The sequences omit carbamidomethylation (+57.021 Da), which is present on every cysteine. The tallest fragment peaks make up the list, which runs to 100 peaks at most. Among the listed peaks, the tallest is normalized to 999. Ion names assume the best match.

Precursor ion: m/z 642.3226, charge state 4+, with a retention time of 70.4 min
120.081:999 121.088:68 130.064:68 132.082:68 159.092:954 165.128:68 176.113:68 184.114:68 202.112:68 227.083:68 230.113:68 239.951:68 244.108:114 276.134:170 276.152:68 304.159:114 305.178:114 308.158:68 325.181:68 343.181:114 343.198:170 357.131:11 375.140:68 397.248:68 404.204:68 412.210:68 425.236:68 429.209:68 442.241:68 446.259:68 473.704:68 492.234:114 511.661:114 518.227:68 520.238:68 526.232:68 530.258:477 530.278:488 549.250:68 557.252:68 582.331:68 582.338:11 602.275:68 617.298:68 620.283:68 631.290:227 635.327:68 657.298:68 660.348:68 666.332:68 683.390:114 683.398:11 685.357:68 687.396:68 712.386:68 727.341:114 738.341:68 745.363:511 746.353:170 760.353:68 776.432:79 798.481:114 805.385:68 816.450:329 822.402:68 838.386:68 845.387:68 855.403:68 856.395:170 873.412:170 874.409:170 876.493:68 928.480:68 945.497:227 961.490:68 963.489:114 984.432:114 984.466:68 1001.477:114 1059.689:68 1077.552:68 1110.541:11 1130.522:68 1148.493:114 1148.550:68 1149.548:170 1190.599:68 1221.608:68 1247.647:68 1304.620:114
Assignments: 304.159 y2 +ER, 530.258 y4 +PE, 631.290 y5 +T, 745.363 y6 +N, 873.412 y7 +Q, 1001.477 y8 +Q, 1148.550 y9 +F, 1247.647 y10 +V, 1304.620 y11 +G, 230.113 b2 +QT, 343.198 b3 +L, 963.489 b9, 727.341 y6-H2O, 855.403 y7-H2O, 856.395 y7-NH3, 984.432 y8-NH3, 492.234 y8-H2O++, 1130.522 y9-H2O, 325.181 b3-H2O, 425.236 b4-NH3, 582.331 b6-H2O, 683.390 b7-H2O, 945.497 b9-H2O, 202.112 a2, 244.108 internal WG, 276.134 internal FQ, 343.181 internal WGV, 120.081 F immonium, 159.092 W immonium, 746.353 y6 iso1, 874.409 y7 iso1
Candidate sequences:
1) QTLVSATDFIWGVFQQNTPEER (prob. 99%)
Modified residues: none; Calculated mass: 2565.2500 Da; Error: +4.4 ppm; Cleavages seen: 12 of 21; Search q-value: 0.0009; Stretches of unproven order: Q1-T2, V4-F9, I10-W11, P19-E20, E21-R22

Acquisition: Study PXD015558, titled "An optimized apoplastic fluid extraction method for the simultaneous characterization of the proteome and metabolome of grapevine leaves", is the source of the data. The sample analysed here came from Vitis vinifera. Conditions of this sample: material: leaf apoplastic fluid; extract: apoplastic proteins, methanol/ammonium acetate precipitated, in-gel trypsin digest. enzyme=trypsin. For these measurements the instrument was TripleTOF 6600.